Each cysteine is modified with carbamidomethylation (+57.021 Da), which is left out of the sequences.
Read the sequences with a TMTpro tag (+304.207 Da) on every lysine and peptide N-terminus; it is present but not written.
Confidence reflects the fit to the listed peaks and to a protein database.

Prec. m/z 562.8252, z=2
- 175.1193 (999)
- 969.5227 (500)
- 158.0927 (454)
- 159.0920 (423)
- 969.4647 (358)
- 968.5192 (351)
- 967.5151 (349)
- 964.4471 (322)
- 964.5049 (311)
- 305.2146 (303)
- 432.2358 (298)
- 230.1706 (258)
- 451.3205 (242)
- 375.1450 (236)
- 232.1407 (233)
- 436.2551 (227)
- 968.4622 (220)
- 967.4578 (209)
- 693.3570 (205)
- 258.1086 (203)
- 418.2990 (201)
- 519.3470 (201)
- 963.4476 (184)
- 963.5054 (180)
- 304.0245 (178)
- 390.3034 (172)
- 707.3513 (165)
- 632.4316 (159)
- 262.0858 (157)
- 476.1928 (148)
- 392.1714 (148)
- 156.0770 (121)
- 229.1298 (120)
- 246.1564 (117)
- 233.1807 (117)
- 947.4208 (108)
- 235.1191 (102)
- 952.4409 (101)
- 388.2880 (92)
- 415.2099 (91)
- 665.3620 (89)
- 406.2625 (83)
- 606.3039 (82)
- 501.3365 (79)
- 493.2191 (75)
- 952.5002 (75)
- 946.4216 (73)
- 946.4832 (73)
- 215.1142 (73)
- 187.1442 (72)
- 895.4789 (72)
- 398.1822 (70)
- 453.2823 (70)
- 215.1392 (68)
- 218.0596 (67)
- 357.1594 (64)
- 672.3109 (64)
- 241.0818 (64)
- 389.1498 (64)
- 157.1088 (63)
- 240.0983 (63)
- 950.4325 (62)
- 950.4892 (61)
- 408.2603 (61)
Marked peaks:
y1-H2O 157.11
y1-NH3 158.09
y1 175.12
y2-NH3 215.11
y2 232.14
whole tag 305.21
y3-NH3 375.15
a1 390.30
y3 392.17
b1 418.30
y4-NH3 476.19
y4 493.22
b2-H2O 501.34
b2 519.35
y5 606.30
b3 632.43
y6 707.35
Leading candidate: ITLTCGR
ID confidence: confident
Other candidates: none close
Molecular formula: C41[13C]7H86N12[15N]2O14S
Monoisotopic mass: 1123.6344 Da
Protein: Coatomer subunit delta (Arcn1, Q66H80)
Organism: Rattus norvegicus
Order not shown by the fragments: none

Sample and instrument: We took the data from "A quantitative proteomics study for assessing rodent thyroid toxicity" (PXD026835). The sample analysed here came from Rattus norvegicus. Experimental condition: strain: Wistar (RjHan:WI), male; material: liver; fraction: 1. Proteins were cut into peptides with trypsin. Setup: Q Exactive HF, HCD.